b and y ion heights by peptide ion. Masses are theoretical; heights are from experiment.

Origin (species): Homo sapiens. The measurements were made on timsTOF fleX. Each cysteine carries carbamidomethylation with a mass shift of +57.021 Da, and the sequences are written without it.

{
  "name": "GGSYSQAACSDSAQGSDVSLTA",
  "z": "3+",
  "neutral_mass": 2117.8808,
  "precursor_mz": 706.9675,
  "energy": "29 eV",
  "masses": [365.146, 452.178, 580.236, 605.314, 651.273, 692.346, 722.310, 749.368, 877.426, 882.341, 948.463, 969.373, 1084.400, 1150.522, 1171.432, 1242.469, 1370.528],
  "heights": [61, 86, 82, 60, 56, 100, 38, 10, 39, 15, 52, 25, 43, 62, 8, 43, 25],
  "ion": ["b4", "b5", "b6", "y6", "b7", "y7", "b8", "y8", "y9", "b9", "y10", "b10", "b11", "y12", "b12", "b13", "b14"]
}

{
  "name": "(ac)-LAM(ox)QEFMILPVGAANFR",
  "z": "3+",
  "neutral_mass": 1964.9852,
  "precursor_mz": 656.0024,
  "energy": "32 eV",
  "masses": [416.227, 472.769, 507.267, 578.305, 631.276, 635.326, 734.394, 778.344, 831.447, 909.384, 944.531, 1022.469, 1057.615, 1188.656, 1335.724],
  "heights": [83, 72, 34, 6, 21, 100, 18, 30, 70, 19, 31, 23, 28, 22, 29],
  "ion": ["y8^2", "y9^2", "y4", "y5", "b5", "y6", "y7", "b6", "y8", "b7", "y9", "b8", "y10", "y11", "y12"]
}

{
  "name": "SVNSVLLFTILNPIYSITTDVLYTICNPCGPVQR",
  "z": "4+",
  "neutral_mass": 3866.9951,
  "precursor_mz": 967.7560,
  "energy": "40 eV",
  "masses": [388.183, 402.246, 407.205, 487.251, 499.299, 544.242, 556.320, 600.335, 600.784, 713.419, 716.351, 813.404, 860.488, 927.447, 946.953, 961.535, 1074.619, 1087.477, 1097.535, 1179.067, 1187.703, 1200.561, 1284.135, 1301.609, 1464.672],
  "heights": [34, 79, 58, 43, 45, 89, 72, 40, 63, 30, 66, 93, 100, 78, 58, 85, 49, 39, 54, 47, 45, 24, 91, 34, 50],
  "ion": ["b4", "y3", "y7^2", "b5", "y4", "y9^2", "y5", "b6", "y10^2", "b7", "y6", "y7", "b8", "y8", "y16^2", "b9", "b10", "y9", "y19^2", "y20^2", "b11", "y10", "y22^2", "y11", "y12"]
}

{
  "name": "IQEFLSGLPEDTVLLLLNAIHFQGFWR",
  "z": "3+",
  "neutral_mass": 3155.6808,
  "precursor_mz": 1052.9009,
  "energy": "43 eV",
  "masses": [242.150, 371.193, 508.267, 518.261, 545.783, 565.288, 631.345, 638.323, 693.347, 694.865, 718.377, 751.407, 775.398, 840.415, 888.483, 977.474, 1022.062, 1090.558, 1135.110, 1161.595, 1191.652, 1220.163, 1232.678, 1263.679, 1275.638, 1320.221, 1388.722, 1393.755, 1458.276, 1491.792],
  "heights": [16, 11, 9, 64, 29, 27, 62, 30, 14, 30, 35, 22, 32, 13, 39, 7, 15, 9, 100, 6, 18, 42, 26, 59, 7, 18, 3, 18, 16, 16],
  "ion": ["b2", "b3", "y3", "b4", "y8^2", "y4", "b5", "y10^2", "y5", "y11^2", "b6", "y12^2", "b7", "y6", "b8", "y7", "y17^2", "y8", "y19^2", "y9", "y20^2", "y21^2", "b22^2", "y22^2", "y10", "y23^2", "y11", "y24^2", "y25^2", "b26^2"]
}